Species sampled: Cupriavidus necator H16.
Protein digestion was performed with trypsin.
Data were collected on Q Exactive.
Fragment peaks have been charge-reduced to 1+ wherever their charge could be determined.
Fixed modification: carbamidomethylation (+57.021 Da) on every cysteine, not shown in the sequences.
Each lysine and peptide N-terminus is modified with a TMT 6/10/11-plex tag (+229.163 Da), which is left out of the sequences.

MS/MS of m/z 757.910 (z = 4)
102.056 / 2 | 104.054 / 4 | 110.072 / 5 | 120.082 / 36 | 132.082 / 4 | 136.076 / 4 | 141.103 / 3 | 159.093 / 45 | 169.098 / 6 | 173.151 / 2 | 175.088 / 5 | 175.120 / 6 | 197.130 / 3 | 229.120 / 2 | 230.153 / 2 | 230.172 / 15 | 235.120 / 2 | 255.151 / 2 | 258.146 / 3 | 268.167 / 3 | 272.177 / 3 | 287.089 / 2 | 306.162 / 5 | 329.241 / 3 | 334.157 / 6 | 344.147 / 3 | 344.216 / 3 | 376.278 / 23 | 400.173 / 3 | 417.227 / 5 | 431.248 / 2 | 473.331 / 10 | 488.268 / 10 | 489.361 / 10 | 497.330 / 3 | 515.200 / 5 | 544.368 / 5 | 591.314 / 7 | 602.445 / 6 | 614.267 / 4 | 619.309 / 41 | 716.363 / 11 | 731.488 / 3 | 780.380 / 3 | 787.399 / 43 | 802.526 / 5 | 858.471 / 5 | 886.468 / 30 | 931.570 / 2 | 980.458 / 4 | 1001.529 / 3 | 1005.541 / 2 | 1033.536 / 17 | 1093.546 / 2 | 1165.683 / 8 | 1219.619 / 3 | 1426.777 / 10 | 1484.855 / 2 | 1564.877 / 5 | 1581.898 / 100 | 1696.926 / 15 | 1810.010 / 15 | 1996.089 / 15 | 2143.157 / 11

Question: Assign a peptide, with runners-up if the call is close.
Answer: NSGMPAVFWLDPYRPHEAELIK
Confidence in the match: very high
Other contenders: none close

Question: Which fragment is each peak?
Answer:
y11 1581.898
imm(W) 159.093
b6 787.399
b4 619.309
imm(F) 120.082
b7 886.468
y1 376.278
b8 1033.536
y13 1810.010
y12 1696.926
cleaved tag 230.172
y14 1996.089
y15 2143.157
b5 716.363
b3 488.268
y2 489.361
y8 1165.683
a4 591.314
internal PA 169.098
internal FW 334.157
y3 602.445
y11-17 1564.877
internal FW-28 306.162
a7 858.471
y5 802.526
imm(H) 110.072
internal PYR 417.227
imm(Y) 136.076
imm(M) 104.054
internal PAV 268.167
y4 731.488
internal PYRPHE 780.380
b9 1219.619
internal PA-28 141.103
b1 344.216
internal PH 235.120
imm(E) 102.056
b2 431.248
y6 931.570
internal LD 229.120
y10 1484.855
a8 1005.541

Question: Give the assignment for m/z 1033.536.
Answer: The signal at m/z 1033.536 is annotated b8: the first 8 residues (NSGMPAVF), charge 1+.

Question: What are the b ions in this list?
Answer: b1, b2, b3, b4, b5, b6, b7, b8 and b9.